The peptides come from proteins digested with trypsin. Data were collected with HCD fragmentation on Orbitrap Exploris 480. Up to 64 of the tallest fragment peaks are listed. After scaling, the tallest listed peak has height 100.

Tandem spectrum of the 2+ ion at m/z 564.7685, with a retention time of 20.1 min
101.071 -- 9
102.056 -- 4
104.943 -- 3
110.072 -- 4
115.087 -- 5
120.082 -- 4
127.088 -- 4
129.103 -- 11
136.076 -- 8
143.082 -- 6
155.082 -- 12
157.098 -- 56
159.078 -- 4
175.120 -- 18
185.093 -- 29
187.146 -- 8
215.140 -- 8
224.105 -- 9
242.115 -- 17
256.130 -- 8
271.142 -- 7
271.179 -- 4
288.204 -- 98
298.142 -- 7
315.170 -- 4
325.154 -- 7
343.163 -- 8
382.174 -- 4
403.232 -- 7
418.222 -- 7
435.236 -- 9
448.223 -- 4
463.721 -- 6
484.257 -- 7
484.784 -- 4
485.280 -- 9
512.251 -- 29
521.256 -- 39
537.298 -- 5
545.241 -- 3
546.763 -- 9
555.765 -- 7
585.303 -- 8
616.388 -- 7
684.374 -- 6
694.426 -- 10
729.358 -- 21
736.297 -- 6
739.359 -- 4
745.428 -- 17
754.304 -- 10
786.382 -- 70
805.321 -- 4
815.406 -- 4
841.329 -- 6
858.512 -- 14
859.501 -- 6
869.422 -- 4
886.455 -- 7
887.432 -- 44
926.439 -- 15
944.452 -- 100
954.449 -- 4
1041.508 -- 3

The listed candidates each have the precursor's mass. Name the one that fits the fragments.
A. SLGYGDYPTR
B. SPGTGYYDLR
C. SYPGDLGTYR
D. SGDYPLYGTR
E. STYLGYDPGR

Select B (SPGTGYYDLR).

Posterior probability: 90%
Peak labels: [(127.088, "int PG-CO"), (136.076, "imm Y"), (155.082, "int PG"), (157.098, "a2"), (159.078, "int GT"), (175.120, "y1"), (185.093, "b2"), (224.105, "b3-H2O"), (242.115, "b3"), (256.130, "int PGT"), (271.179, "y2-NH3"), (288.204, "y2"), (315.170, "a4"), (325.154, "b4-H2O"), (343.163, "b4"), (382.174, "b5-H2O"), (403.232, "y3"), (463.721, "y8-H2O++"), (512.251, "y9-H2O++"), (521.256, "y9++"), (545.241, "b6-H2O"), (555.765, "precursor-H2O++"), (729.358, "y5"), (786.382, "y6"), (869.422, "y7-H2O"), (887.432, "y7"), (926.439, "y8-H2O"), (944.452, "y8"), (1041.508, "y9")]